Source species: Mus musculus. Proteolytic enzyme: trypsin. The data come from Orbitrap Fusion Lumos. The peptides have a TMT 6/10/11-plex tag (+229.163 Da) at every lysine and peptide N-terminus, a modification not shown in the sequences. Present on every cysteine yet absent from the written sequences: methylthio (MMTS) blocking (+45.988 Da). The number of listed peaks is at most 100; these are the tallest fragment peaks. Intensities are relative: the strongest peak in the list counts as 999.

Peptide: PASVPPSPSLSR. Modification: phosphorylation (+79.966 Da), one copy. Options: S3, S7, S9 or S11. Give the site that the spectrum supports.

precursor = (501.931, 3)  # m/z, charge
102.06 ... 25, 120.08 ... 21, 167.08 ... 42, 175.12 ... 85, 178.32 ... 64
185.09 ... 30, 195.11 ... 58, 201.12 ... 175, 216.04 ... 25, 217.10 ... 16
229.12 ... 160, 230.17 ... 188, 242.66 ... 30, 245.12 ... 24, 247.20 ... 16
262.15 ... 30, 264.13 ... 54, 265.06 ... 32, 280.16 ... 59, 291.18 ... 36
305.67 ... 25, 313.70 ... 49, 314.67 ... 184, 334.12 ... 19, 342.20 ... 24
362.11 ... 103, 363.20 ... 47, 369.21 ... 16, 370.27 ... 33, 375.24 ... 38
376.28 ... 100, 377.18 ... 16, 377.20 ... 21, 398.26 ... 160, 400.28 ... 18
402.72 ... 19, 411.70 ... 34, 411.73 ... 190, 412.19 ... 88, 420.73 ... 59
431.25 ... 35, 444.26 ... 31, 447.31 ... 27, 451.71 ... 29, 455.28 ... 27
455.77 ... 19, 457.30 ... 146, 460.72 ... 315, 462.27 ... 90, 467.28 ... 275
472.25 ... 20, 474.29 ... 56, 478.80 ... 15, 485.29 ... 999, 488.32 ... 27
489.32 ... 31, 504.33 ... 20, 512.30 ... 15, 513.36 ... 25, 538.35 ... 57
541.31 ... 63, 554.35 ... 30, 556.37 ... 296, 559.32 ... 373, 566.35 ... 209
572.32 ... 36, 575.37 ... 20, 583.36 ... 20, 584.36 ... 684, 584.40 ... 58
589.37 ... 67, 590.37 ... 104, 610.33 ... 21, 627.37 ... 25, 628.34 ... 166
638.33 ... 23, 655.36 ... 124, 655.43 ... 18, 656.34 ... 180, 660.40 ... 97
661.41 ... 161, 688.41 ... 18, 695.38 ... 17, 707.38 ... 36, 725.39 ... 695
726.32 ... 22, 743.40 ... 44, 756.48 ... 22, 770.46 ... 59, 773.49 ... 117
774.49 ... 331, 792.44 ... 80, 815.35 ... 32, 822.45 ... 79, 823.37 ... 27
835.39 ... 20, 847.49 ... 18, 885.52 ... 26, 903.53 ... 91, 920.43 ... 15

The fragment evidence, y5(2+) at 280.16, y4 at 462.27 and y5 at 559.32, agrees with S7 but not with S9. Ion(s) y8(2+) at 460.72, b3 at 485.29 and b4 at 584.36: match for S7, no match for S3. Take y5(2+) at 280.16, y4 at 462.27 and y5 at 559.32: this evidence fits S7 and not S11. Position of the modification: S7. Written out: PASVPPS(ph)PSLSR.

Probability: 99%
Annotated peaks: 175.12 y1, 262.15 y2, 375.24 y3, 462.27 y4, 559.32 y5, 280.16 y5(2+), 726.32 y6, 823.37 y7, 412.19 y7(2+), 920.43 y8, 460.72 y8(2+), 398.26 b2, 485.29 b3, 584.36 b4, 245.12 y2-NH3, 444.26 y4-H2O, 541.31 y5-H2O, 628.34 y6-H3PO4, 314.67 y6-H3PO4(2+), 725.39 y7-H3PO4, 363.20 y7-H3PO4(2+), 822.45 y8-H3PO4, 411.73 y8-H3PO4(2+), 451.71 y8-H2O(2+), 467.28 b3-H2O, 566.35 b4-H2O, 847.49 b7-H3PO4, 370.27 a2, 457.30 a3, 556.37 a4, 167.08 PS-H2O internal, 185.09 PS internal, 195.11 PP internal, 201.12 SL internal, 265.06 PS(ph) internal, 362.11 PPS(ph) internal, 230.17 whole tag